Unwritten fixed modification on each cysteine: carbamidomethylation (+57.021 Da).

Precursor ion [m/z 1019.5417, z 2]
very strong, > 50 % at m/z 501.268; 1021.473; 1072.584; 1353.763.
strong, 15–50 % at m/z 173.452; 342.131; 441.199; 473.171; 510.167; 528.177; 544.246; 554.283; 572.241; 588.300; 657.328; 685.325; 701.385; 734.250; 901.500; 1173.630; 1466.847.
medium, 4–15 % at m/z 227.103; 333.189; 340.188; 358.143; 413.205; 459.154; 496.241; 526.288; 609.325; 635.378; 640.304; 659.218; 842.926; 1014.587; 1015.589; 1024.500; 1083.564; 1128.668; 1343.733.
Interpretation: MPEDVLPEIISILSPEQK (confident, 99%)
Formula: C91H152N20O30S; Calculated mass: 2037.0704 Da; Precursor error: -0.8 ppm; Intensity explained: 58%; Bonds covered: 9 of 17; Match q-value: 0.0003
Ion assignments: 501.268 is y4, 588.300 is y5, 701.385 is y6, 901.500 is y8, 1014.587 is y9, 1353.763 is y12, 1466.847 is y13, 358.143 is b3, 473.171 is b4, 572.241 is b5, 685.325 is b6, 1024.500 is b9, 544.246 is a5, 657.328 is a6, 340.188 is internal-LPE, 342.131 is internal-PED, 441.199 is internal-PEDV, 554.283 is internal-PEDVL, 1015.589 is y9 iso1

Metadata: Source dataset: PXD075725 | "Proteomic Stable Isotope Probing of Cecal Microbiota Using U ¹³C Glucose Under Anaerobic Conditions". Recorded for this sample: organism: mouse cecal microbiota; treatment: 100% U-13C glucose labelling; medium: deoxygenated M9 medium with 0.3 g/L sodium thioglycolate; setting: anaerobic incubation. Peptides were produced with trypsin as the protease. Which instrument and fragmentation? Orbitrap Fusion Lumos and HCD.